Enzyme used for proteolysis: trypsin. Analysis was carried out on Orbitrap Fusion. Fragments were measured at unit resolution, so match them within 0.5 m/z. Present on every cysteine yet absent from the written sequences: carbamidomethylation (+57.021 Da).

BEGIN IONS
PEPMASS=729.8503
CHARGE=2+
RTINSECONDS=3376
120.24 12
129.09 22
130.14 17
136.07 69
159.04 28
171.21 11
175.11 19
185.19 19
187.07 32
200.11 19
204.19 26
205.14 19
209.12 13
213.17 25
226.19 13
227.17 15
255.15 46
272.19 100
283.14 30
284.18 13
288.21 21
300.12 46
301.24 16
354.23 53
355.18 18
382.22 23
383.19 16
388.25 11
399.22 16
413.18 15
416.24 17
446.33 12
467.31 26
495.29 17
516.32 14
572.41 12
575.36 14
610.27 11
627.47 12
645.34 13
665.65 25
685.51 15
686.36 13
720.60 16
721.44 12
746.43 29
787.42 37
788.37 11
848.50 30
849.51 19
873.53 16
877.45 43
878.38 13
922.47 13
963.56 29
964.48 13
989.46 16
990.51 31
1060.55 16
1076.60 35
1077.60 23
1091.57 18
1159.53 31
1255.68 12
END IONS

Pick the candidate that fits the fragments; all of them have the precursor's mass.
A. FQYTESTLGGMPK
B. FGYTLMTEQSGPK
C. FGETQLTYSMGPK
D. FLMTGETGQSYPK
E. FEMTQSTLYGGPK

B fits best.

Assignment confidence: confident
Matched peaks: y4 = 388.25, y5 = 516.32, y6 = 645.34, y7 = 746.43, y8 = 877.45, y9 = 990.51, y10 = 1091.57, y1-H2O = 129.09, y2-H2O = 226.19, y2-NH3 = 227.17, y3-H2O = 283.14, b2-H2O = 187.07, imm(Y) = 136.07, y8 isotope = 878.38